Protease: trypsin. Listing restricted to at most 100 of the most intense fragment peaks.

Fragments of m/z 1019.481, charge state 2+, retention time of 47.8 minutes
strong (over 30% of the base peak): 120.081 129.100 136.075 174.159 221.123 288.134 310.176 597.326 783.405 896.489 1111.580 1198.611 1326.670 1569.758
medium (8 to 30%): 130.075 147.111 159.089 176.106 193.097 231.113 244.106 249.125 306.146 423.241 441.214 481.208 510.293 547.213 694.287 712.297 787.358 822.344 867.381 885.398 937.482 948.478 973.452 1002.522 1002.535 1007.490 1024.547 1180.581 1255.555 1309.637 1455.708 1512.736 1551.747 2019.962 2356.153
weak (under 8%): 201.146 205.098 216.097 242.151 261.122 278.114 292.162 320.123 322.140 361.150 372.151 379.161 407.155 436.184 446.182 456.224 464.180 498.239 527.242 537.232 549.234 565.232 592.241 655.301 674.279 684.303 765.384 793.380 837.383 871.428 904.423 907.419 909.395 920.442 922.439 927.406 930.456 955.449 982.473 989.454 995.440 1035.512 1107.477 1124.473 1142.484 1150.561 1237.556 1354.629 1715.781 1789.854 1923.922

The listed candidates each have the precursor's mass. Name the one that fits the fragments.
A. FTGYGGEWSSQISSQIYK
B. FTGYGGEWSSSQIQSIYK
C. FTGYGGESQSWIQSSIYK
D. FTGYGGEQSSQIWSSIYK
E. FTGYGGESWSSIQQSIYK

Choice D (FTGYGGEQSSQIWSSIYK). Looking at matched b and y ions, we get 10 for A, 11 for B, 14 for C, 19 for D and 11 for E.

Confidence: near certain
Annotation: 120.081: F immonium, 136.075: Y immonium, 147.111: y1, 216.097: int. QS, 231.113: b2-H2O, 242.151: int. QI, 249.125: b2, 278.114: int. GYG, 288.134: b3-H2O, 306.146: b3, 310.176: y2, 322.140: int. TGY, 361.150: int. WSS, 372.151: int. GGEQ, 379.161: int. TGYG, 407.155: int. YGGE, 510.293: y4, 597.326: y5, 684.303: a7, 694.287: b7-H2O, 712.297: b7, 783.405: y6, 822.344: b8-H2O, 896.489: y7, 1024.547: y8, 1111.580: y9, 1124.473: b11-H2O, 1142.484: b11, 1198.611: y10, 1237.556: b12-H2O, 1255.555: b12, 1309.637: y11-NH3, 1326.670: y11, 1455.708: y12, 1512.736: y13, 1551.747: y14-H2O, 1569.758: y14, 1715.781: y15-NH3, 1789.854: y16